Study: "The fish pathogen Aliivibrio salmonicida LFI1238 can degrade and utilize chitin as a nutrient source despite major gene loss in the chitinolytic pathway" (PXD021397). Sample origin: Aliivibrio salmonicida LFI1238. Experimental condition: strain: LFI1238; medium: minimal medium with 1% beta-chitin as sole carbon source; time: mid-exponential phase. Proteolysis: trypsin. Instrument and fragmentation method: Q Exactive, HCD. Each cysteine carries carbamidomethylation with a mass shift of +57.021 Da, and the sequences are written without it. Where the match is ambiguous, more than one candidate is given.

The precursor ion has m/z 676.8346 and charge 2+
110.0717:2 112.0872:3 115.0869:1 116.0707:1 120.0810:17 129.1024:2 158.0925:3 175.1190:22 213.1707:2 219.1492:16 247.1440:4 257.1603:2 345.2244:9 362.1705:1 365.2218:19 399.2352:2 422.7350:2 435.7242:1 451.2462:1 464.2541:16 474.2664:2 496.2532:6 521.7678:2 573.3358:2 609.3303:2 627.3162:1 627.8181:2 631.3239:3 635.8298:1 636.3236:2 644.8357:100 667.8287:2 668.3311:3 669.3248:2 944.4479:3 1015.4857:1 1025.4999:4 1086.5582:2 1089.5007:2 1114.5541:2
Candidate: FVDM[Oxidation]DRVEAVR [99%]
Mods: oxidation on M4
Matched intensity: 88%
Backbone bonds with an ion: 8 of 10
Taxon: Aliivibrio salmonicida
Residues the ladder does not order: F1-V2, A9-V10
What each peak is: 112.0872 -> imm R-NH3, 120.0810 -> imm F, 158.0925 -> y(1)-NH3+, 175.1190 -> y(1)+, 219.1492 -> a(2)+, 247.1440 -> b(2)+, 257.1603 -> y(2)-NH3+, 345.2244 -> y(3)+, 362.1705 -> b(3)+, 365.2218 -> y(6)++, 422.7350 -> y(7)++, 464.2541 -> y(8)-CH4SO++, 474.2664 -> y(4)+, 496.2532 -> y(8)++, 573.3358 -> y(5)+, 644.8357 -> p-CH4SO++, 667.8287 -> p-H2O++, 668.3311 -> p-H2O++ isotope, 944.4479 -> b(8)-CH4SO+, 1015.4857 -> b(9)-CH4SO+, 1089.5007 -> y(9)-NH3+, 1114.5541 -> b(10)-CH4SO+